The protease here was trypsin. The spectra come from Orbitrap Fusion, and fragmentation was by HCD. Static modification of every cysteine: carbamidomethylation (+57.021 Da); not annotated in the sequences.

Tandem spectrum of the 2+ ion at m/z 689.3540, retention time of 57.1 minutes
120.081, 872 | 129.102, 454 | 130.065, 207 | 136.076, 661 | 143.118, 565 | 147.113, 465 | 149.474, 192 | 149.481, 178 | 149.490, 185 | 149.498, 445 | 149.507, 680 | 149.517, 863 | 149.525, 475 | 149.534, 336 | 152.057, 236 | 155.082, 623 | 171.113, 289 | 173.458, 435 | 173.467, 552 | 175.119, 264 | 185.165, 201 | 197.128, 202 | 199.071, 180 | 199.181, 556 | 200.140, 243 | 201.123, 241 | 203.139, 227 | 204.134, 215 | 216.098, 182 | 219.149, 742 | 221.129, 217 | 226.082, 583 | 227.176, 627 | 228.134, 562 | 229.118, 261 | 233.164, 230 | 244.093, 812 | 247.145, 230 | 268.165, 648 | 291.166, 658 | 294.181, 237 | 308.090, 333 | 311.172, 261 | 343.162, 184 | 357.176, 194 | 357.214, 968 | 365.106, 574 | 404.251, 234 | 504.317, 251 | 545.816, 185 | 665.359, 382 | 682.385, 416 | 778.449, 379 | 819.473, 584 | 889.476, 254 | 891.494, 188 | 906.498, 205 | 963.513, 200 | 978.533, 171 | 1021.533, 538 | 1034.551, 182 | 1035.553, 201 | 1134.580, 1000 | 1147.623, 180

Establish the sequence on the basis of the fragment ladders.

The 2+ precursor at m/z 689.3540 corresponds to a neutral mass of 1376.693 Da.

The y series is read from the C-terminus and starts from water plus a proton (19.018):
y1 147.113: +128.095 = K
y2 204.134: +57.021 = G
y3 291.166: +87.032 = S
y4 404.251: +113.085 = L/I
y6 665.359: +261.108 = a gap, perhaps F + N
y7 778.449: +113.090 = L/I
y8 906.498: +128.049 = Q
y9 1021.533: +115.035 = D
Last y ion to whole peptide (MH+): 356.17 = a gap of unknown composition

b series (read from the N-terminus; start 1.007, a proton):
b2 244.093: +243.086 = a gap, perhaps D + Q, or E + N, or G + W
b3 357.176: +113.083 = L/I

These singly charged ions give only part of the sequence: <243.086>LDQL<261.108>LSGK. Mass does not tell L from I, so L stands for either.

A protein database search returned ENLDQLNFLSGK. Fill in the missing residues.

EN accounts for the 243.086 gap (calc. 243.086).
NF accounts for the 261.108 gap (calc. 261.111).
Calculated mass 1376.694 Da; observed 1376.693 Da.

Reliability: firm
Assigned peaks: 120.081 (immonium F) | 244.093 (b2) | 291.166 (y3) | 226.082 (b2-H2O) | 1021.533 (y9) | 147.113 (y1) | 129.102 (y1-H2O) | 665.359 (y6) | 778.449 (y7) | 889.476 (y8-NH3) | 404.251 (y4) | 204.134 (y2) | 906.498 (y8) | 357.176 (b3) | 343.162 (int NLD) | 216.098 (a2)